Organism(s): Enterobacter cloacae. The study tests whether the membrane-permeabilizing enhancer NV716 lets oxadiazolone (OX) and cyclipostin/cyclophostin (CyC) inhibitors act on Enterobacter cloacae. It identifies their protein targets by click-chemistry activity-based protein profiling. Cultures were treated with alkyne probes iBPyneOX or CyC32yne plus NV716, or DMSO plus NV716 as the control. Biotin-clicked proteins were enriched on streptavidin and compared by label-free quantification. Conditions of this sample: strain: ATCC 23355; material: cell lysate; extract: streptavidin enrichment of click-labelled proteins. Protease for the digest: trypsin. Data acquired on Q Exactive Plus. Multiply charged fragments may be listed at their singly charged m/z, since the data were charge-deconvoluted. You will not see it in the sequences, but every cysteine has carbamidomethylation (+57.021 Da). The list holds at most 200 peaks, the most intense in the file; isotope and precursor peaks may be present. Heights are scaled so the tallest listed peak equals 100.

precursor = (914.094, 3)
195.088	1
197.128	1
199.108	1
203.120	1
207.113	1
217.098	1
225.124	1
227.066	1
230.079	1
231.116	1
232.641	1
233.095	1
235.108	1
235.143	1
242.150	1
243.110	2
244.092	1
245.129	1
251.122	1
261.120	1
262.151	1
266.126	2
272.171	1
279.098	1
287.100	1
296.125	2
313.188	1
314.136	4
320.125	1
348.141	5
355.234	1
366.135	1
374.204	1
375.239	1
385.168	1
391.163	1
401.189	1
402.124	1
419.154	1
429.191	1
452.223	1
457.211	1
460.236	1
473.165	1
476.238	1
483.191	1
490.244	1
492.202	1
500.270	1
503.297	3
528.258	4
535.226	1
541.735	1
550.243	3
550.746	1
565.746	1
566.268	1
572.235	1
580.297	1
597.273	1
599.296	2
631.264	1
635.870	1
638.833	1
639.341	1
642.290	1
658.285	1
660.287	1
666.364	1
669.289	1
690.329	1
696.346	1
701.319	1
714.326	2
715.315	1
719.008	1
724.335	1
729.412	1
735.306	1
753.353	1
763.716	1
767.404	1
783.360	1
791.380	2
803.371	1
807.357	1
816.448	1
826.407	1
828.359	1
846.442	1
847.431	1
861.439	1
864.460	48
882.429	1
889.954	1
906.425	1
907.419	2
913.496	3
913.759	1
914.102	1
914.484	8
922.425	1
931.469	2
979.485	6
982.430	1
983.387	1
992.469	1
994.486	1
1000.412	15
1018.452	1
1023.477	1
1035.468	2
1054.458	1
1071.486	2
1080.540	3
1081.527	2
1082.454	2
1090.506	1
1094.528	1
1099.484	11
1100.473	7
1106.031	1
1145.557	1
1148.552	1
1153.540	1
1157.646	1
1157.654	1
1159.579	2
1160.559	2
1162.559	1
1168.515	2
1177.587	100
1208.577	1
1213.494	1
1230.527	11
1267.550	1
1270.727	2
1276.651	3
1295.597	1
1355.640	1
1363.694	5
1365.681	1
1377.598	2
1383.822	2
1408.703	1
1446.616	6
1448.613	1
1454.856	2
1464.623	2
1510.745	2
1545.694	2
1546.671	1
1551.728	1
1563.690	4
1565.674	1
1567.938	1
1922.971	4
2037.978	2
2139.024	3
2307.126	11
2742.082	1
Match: GHAYVADNGDVMFSVPTDPTYGALSR
Estimated probability: 0.99
Theoretical neutral mass: 2739.2599 Da; Explained intensity: 70%; Backbone bonds with an ion: 21 of 25; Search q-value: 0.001; Protein match: Cysteine--tRNA ligase (cysS, A0A330GDS4); Residues: 132-157; Species: Enterobacter cloacae; Neutral mass: 2739.260 Da
Peak identities:
b2	195.088
VP internal	197.128
PT internal	199.108
VM-28 internal	203.120
AY-28 internal	207.113
DN internal	230.079
VM internal	231.116
AY internal	235.108
GAL internal	242.150
y2-17	245.129
y2	262.151
b3	266.126
DNG internal	287.100
PTD-18 internal	296.125
PTD internal	314.136
y3	375.239
DNGD internal	402.124
b4	429.191
y9(2+)	490.244
b10-17(2+)	492.202
y5	503.297
b5	528.258
b11-17(2+)	541.735
b11(2+)	550.243
b11(2+) 13C	550.746
y11-18(2+)	580.297
b6	599.296
y12(2+)	638.833
y6	666.364
b7	714.326
y7	767.404
b8	828.359
y8-18	846.442
y8-17	847.431
y8	864.460
parent(3+)	914.102
y9	979.485
b10-17	983.387
b10	1000.412
y20(2+)	1071.486
y10	1080.540
b11-17	1082.454
b11	1099.484
y11-18	1159.579
y11-17	1160.559
y11	1177.587
b12-17	1213.494
b12	1230.527
y12	1276.651
y13	1363.694
b13	1377.598
b14-18	1446.616
b14	1464.623
y14	1510.745
b15-18	1545.694
b15-17	1546.671
b15	1563.690